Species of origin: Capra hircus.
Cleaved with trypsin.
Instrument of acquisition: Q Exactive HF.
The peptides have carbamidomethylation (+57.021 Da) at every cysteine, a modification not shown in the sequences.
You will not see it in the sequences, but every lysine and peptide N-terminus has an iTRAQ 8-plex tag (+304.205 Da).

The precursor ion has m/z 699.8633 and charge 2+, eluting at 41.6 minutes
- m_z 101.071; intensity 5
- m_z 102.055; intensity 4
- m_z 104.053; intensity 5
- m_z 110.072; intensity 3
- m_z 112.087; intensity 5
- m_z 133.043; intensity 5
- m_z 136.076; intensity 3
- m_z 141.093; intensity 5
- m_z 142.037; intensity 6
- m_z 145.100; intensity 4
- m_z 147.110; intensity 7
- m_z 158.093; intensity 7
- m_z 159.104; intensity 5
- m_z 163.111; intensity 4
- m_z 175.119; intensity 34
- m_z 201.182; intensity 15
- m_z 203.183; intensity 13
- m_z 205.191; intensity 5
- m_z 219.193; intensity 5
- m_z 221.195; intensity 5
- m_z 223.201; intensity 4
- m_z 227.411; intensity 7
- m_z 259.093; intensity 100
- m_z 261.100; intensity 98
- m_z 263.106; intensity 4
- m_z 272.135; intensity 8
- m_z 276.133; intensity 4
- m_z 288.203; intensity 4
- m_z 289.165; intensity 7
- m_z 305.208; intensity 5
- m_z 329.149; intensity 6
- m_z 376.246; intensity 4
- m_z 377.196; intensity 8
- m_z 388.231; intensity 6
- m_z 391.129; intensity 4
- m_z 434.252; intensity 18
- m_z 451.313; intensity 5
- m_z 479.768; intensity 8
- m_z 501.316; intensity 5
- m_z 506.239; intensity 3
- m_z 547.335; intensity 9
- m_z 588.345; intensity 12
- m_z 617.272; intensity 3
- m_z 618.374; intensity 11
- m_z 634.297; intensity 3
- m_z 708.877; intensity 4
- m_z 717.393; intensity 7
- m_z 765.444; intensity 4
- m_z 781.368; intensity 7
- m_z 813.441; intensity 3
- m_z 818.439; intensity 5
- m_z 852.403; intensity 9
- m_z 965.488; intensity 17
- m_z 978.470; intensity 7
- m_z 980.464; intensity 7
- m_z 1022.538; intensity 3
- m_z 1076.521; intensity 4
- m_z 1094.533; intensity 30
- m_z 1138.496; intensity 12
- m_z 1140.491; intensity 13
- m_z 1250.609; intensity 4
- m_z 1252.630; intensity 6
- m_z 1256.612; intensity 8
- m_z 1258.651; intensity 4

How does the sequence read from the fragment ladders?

For precursor m/z 699.8633 and charge 2+: neutral mass 1397.712 Da.

Beginning at water plus a proton (19.018), read the y ions from the C-terminus:
y1 175.119: +156.101 = R
y3 377.196: +202.077 = possibly A + M, or D + S, or T + T
y4 506.239: +129.043 = E
y5 634.297: +128.058 = Q
y6 781.368: +147.071 = F
y7 852.403: +71.035 = A
y8 965.488: +113.085 = L/I
Last y -> MH+ (whole peptide): 433.23 = E with the terminal +304.21

b series from the N-terminal end, starting value H+ (1.007):
b1 434.252: +433.245 = E with the terminal +304.21
b2 547.335: +113.083 = L/I
b3 618.374: +71.039 = A
b4 765.444: +147.070 = F
b6 1022.538: +257.094 = possibly C(+57.02) + P, or E + Q
Gap between the last b ion and the whole peptide (MH+, less water): 358.17 = an open gap

Putting the steps together: ELAFQE{202.077}R. This is not a full sequence. Any L could be I.

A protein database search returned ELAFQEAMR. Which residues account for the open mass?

Gap 202.077 -> AM (202.078)
Calculated mass 1397.728 Da; observed 1397.712 Da.

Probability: 0.90
Peaks accounted for:
101.071	imm(Q)
102.055	imm(E)
104.053	imm(M)
112.087	imm(R-NH3)
158.093	y1-NH3+
175.119	y1+
377.196	y3+
434.252	b1+
506.239	y4+
547.335	b2+
617.272	y5-NH3+
618.374	b3+
634.297	y5+
765.444	b4+
781.368	y6+
852.403	y7+
965.488	y8+
1022.538	b6+